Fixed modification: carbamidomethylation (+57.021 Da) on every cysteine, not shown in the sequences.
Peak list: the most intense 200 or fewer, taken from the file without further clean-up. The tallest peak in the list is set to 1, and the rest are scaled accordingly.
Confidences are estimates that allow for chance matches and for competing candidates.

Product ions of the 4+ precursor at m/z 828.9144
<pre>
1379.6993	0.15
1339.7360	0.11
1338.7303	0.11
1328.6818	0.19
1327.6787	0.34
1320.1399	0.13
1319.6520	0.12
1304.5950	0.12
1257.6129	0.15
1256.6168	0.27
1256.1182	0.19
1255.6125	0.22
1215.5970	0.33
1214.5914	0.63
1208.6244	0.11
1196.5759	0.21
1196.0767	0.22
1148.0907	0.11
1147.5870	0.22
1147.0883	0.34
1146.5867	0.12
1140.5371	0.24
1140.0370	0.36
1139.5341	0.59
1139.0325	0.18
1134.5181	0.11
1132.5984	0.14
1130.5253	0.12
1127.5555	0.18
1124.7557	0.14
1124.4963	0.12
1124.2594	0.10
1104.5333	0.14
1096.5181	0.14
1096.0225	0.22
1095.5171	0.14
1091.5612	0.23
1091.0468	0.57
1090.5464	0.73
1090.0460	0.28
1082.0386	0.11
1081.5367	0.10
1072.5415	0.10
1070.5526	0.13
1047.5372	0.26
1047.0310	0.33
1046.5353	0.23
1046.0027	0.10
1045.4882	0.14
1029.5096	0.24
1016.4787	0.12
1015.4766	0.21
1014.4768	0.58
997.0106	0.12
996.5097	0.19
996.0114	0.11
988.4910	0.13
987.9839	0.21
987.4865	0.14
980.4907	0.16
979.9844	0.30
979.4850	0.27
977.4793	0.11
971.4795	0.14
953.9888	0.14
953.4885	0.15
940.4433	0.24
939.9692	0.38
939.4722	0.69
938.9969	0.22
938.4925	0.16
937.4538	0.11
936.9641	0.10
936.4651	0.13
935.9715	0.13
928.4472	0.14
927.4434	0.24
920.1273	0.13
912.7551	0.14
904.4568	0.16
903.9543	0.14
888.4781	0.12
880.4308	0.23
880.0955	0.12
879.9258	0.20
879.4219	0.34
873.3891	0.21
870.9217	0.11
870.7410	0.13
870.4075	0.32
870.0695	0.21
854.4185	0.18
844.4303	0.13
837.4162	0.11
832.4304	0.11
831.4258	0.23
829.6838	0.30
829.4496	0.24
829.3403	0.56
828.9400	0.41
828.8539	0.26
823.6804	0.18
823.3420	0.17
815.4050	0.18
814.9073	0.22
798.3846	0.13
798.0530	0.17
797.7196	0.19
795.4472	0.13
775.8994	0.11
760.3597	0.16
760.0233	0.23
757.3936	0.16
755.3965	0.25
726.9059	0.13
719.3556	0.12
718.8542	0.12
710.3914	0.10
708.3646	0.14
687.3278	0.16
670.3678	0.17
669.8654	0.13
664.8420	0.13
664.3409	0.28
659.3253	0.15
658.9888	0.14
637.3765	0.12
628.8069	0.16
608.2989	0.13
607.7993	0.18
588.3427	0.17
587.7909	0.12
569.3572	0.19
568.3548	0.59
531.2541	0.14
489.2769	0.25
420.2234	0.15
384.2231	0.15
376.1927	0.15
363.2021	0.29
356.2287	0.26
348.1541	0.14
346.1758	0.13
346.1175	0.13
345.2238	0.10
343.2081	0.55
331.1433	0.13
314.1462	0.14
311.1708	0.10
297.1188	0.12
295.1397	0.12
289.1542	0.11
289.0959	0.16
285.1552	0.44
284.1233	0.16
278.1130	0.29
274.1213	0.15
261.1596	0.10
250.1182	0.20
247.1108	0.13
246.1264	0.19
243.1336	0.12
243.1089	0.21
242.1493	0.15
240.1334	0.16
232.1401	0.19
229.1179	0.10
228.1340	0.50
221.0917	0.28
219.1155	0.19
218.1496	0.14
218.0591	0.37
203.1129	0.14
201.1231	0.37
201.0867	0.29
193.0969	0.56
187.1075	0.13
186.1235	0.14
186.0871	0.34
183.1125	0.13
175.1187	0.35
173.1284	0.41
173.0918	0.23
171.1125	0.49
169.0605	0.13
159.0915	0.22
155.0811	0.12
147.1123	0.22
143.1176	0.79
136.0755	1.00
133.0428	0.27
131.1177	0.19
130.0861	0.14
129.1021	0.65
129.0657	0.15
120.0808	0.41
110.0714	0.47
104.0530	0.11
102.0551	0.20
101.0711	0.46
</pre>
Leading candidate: LGNVTADKDGVADVSIEDSVISLSGDHCIIGR (secure, 99%)
Modifications: only the fixed ones | Molecular formula: C138H230N40O52S | Mass error: -0.6 ppm | Bond coverage: 20 of 31 | Source protein: Superoxide dismutase [Cu-Zn] (SOD1, P00441) | Taxon: Homo sapiens | Measured neutral mass: 3311.628 Da | Cleavage: one end was not made by the enzyme
Ion assignments: E immonium at 102.0551; H immonium at 110.0714; C(cam) immonium at 133.0428; a2 at 143.1176; b2 at 171.1125; y1 at 175.1187; internal GVA at 228.1340; y2 at 232.1401; b3 at 285.1552; y3 at 345.2238; a4 at 356.2287; b4 at 384.2231; y11(2+) at 607.7993; y11(2+) iso1 at 608.2989; b13(2+) at 628.8069; y12(2+) at 664.3409; y12(2+) iso1 at 664.8420; y6 at 755.3965; y14(2+) at 757.3936; y15(2+) at 814.9073; y15(2+) iso1 at 815.4050; y16(2+) at 879.4219; y16(2+) iso1 at 879.9258; y16(2+) iso2 at 880.4308; y8 at 927.4434; y8 iso1 at 928.4472; y17(2+) at 935.9715; y17(2+) iso1 at 936.4651; y17(2+) iso2 at 936.9641; b10 at 971.4795; y18(2+) at 979.4850; y18(2+) iso1 at 979.9844; y18(2+) iso2 at 980.4907; y9 at 1014.4768; y9 iso1 at 1015.4766; y9 iso2 at 1016.4787; b11 at 1070.5526; y10 at 1127.5555; y11 at 1214.5914; y11 iso1 at 1215.5970; y12 at 1327.6787; y12 iso1 at 1328.6818

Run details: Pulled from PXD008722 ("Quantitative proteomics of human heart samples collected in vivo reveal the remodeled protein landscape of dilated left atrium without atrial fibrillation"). The sample was prepared from Homo sapiens. Proteolysis: trypsin. Data were collected with HCD fragmentation on Q Exactive.